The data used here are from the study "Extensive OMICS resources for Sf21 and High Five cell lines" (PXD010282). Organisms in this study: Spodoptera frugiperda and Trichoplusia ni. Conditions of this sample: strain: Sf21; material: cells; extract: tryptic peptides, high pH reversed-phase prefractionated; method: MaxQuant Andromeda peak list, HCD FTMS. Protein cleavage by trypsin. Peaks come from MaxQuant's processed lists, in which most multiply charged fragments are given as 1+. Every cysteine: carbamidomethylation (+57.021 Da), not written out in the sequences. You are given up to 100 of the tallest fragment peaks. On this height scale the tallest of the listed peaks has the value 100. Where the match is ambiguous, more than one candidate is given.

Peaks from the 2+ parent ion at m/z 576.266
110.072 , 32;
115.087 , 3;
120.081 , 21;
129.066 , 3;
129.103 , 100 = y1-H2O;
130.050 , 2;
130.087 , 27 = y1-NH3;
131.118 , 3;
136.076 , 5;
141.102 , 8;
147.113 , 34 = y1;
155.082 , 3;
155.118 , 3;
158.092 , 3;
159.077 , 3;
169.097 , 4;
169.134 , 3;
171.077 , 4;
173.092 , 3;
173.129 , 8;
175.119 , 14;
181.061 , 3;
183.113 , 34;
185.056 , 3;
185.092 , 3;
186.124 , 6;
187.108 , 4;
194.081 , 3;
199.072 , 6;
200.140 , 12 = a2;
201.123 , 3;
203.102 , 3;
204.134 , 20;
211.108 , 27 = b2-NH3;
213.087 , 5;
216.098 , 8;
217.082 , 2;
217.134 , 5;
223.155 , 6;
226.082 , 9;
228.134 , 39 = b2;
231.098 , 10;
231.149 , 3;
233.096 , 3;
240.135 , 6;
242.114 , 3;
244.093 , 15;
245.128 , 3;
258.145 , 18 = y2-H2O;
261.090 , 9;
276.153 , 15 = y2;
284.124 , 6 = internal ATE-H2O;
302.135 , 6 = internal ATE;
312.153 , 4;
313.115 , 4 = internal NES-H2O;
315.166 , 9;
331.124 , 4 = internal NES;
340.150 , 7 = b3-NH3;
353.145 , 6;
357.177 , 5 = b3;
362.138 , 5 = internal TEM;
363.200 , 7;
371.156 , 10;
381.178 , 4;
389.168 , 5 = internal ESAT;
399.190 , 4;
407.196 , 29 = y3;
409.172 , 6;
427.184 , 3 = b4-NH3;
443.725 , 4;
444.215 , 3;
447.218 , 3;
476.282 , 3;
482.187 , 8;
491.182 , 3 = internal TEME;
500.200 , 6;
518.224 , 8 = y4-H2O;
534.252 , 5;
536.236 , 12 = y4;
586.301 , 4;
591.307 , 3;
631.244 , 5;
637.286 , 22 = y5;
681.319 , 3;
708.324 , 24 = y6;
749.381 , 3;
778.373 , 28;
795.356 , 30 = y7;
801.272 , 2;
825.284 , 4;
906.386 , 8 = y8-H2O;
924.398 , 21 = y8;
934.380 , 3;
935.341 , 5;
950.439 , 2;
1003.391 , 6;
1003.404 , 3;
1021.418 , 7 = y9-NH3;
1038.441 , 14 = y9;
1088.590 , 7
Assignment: LNESATEMEK
Probability correct: 99%
Monoisotopic mass: 1150.5176 Da
Intensity explained: 52%
Bond coverage: 9 of 9
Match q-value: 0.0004
Precursor neutral mass: 1150.517 Da
Order not fixed by the main ion series: none